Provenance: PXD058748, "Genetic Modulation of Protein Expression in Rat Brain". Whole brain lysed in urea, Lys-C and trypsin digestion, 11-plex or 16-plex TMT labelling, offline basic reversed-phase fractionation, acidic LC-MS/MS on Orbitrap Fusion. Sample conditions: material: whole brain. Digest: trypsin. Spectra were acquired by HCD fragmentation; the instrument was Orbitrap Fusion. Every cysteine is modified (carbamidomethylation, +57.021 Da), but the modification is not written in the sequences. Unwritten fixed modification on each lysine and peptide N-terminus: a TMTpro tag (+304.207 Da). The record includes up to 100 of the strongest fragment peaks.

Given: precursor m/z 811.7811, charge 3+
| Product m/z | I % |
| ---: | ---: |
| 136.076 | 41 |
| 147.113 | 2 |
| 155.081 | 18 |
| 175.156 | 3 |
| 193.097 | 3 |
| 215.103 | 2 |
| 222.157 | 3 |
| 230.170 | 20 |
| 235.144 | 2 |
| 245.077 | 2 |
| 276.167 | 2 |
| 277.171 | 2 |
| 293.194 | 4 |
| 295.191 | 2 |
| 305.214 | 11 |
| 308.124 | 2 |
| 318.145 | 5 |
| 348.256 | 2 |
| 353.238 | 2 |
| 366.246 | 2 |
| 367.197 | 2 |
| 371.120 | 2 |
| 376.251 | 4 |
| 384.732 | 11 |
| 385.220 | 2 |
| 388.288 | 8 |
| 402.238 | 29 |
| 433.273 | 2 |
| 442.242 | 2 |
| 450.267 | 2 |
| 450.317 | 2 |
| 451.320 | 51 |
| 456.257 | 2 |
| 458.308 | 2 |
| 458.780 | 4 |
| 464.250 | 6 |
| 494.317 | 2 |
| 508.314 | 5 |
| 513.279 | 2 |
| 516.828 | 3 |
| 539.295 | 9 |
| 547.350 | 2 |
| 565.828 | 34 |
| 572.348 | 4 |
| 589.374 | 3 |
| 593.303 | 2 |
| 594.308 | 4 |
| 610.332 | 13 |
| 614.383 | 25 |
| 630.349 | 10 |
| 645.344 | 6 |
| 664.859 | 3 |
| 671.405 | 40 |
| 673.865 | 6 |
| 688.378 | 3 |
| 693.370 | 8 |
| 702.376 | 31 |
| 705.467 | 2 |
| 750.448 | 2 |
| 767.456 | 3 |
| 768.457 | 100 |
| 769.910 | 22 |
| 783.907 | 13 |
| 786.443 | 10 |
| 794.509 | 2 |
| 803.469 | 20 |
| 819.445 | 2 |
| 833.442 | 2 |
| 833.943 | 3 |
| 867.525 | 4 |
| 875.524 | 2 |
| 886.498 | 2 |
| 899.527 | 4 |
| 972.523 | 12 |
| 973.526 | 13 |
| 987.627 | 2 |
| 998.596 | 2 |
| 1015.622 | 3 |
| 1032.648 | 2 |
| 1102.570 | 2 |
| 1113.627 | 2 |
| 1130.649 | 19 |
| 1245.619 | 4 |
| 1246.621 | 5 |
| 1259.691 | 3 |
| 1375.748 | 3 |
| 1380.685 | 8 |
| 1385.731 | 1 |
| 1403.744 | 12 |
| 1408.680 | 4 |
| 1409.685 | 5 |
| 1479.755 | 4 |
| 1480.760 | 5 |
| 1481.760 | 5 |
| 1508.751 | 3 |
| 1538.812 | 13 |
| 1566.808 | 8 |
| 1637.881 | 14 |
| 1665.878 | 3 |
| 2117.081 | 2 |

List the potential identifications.
AGRVDLVDESGYVPGYK
Confidence in the match: confident
Could also be: none

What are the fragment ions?
y4	768.46
y1	451.32
immonium Y	136.08
y3	671.41
b8^2	565.83
b11^2	702.38
b5^2	402.24
y2	614.38
b5	803.47
b8	1130.65
int PG	155.08
a13	1637.88
b12^2	783.91
a12	1538.81
b11	1403.74
y4^2	384.73
intact tag	305.21
b5-17	786.44
b9^2	630.35
b12	1566.81
b11-18^2	693.37
b10^2	673.87
b7^2	508.31
int PGY	318.15
b6-17	899.53
b1	376.25
y5	867.53
b3-17	572.35
b6^2	458.78
a11	1375.75
b13	1665.88
b3	589.37
b10-18^2	664.86
b13^2+i	833.94
b7	1015.62
b9	1259.69
int VD	215.10
int DE	245.08
b3^2	295.19
b8-17	1113.63
b7-17	998.60
y4-18	750.45
b6-17^2	450.27
b2	433.27
int SGY	308.12
a1	348.26
b13^2	833.44
a7	987.63
b11-18	1385.73

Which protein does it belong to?
Tubulin polymerization-promoting protein (Tppp, D3ZQL7), residues 189 to 205.

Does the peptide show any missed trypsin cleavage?
1 left uncut: after R3.

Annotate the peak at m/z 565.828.
The identity of the m/z 565.828 peak is b8^2: the first 8 residues (AGRVDLVD), charge 2+.

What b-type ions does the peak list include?
b1, b2, b3, b5, b6, b7, b8, b9, b10, b11, b12 and b13.